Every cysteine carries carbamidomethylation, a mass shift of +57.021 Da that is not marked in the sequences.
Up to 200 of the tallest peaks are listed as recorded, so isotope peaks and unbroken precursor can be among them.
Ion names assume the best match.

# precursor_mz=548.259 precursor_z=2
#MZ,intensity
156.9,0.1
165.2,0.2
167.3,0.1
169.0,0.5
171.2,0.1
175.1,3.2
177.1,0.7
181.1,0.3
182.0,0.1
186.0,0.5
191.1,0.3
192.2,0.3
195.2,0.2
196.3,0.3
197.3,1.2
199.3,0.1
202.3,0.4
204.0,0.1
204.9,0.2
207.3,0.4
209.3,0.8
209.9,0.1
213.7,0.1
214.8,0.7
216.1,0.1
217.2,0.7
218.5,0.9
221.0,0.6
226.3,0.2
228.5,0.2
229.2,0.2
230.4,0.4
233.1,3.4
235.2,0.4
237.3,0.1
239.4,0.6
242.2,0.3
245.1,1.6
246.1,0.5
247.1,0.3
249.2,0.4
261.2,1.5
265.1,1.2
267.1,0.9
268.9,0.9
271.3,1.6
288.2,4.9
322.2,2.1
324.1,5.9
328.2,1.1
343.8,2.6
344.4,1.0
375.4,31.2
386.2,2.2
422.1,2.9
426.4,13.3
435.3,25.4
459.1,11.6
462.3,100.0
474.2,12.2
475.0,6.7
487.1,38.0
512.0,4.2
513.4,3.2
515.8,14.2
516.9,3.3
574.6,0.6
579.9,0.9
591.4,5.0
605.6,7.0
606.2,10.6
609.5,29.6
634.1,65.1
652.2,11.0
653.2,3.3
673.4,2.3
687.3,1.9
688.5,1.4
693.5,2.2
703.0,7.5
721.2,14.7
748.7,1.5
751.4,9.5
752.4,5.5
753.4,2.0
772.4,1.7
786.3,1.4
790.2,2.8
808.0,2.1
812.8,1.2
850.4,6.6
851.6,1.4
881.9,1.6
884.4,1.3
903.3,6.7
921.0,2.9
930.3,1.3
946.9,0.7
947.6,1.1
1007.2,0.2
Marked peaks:
175.1  y1
288.2  y2
375.4  y3
462.3  y4
609.5  y5
435.3  y7++
324.1  b3
487.1  b4
634.1  b5
721.2  b6
591.4  y5-H2O
426.4  y7-H2O++
790.2  b7-H2O
903.3  b8-H2O
459.1  a4
606.2  a5
Peptide: [-17.0265]-QDPYFSSIR, high, 99%
Modifications: cyclisation to pyroglutamate on the N-terminus; Chemical formula: C50H70N12O16; Calculated mass: 1094.5033 Da; Matched intensity: 70%; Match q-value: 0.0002; From protein: HTH-type transcriptional repressor MelR (melR, O34829); Residues the ladder does not order: Q1-D2

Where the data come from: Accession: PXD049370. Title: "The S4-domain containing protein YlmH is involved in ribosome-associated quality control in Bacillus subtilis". The sample under study is from Bacillus subtilis subsp. subtilis str. 168. Sample conditions: strain: 168; material: cells; medium: LB; extract: anti-FLAG affinity pull-down, in-gel tryptic digest. The digest was prepared with trypsin. Which instrument? Q Exactive Plus. Low-resolution MS/MS; allow 0.5 m/z on fragment masses.